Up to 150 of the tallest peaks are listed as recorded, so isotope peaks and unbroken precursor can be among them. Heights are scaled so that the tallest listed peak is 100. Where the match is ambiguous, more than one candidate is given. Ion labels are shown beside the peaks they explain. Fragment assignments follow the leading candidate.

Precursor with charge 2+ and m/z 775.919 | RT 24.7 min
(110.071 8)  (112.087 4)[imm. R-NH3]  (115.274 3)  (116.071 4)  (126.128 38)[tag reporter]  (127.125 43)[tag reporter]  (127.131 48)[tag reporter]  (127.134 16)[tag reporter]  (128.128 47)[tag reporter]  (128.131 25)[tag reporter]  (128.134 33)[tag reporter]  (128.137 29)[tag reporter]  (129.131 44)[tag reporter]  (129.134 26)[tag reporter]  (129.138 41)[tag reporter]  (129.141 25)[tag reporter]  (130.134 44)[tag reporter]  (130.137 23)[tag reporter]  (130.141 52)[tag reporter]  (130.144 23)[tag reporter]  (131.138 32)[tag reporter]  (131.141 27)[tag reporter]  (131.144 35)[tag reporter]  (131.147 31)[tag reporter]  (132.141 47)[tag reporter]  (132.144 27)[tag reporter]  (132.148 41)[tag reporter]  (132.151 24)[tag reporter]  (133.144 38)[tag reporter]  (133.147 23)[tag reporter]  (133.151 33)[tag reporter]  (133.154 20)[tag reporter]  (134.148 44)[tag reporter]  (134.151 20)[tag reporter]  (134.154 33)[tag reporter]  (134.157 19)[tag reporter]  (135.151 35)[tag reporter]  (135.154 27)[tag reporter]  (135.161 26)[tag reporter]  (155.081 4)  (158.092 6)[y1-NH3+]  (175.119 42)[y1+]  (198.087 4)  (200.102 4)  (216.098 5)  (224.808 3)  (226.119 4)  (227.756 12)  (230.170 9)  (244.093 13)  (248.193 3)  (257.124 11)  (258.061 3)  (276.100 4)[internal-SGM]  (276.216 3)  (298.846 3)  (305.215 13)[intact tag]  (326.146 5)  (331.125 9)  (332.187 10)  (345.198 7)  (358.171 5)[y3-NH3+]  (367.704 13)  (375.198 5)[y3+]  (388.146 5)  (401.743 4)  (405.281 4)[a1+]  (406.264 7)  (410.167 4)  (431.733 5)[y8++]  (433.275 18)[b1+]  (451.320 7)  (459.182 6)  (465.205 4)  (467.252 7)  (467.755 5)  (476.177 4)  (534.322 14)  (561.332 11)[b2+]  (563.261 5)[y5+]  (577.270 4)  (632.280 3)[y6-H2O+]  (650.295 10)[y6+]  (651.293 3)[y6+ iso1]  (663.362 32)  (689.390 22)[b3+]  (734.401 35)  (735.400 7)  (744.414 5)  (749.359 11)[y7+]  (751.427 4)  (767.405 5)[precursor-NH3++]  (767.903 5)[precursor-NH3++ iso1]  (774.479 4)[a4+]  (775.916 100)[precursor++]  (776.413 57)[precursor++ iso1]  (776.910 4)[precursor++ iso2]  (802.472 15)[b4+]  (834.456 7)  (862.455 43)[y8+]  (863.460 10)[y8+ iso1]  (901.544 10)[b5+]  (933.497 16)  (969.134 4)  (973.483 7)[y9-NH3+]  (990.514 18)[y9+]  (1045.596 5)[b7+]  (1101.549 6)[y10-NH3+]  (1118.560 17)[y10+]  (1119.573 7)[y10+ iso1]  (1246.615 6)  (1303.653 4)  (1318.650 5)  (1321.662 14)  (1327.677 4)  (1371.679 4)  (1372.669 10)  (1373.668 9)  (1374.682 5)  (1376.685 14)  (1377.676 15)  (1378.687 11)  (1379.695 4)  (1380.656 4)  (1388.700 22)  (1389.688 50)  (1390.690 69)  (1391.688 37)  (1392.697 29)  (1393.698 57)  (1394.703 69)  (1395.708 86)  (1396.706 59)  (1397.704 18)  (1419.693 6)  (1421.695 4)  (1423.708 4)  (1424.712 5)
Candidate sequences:
1. [TMTpro]-QQQLVSGMAER - 0.99
Mods: a TMTpro tag on the N-terminus
Share of listed intensity explained: 63%
From protein: Formin-binding protein 4 (FNBP4, Q8N3X1)
Neutral mass: 1549.823 Da
Stretches of unproven order: A9-E10

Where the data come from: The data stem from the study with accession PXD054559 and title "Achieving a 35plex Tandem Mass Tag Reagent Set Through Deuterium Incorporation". This one is from Homo sapiens. Conditions of this sample: material: cells. The proteins were cleaved with trypsin. Ions fragmented via HCD.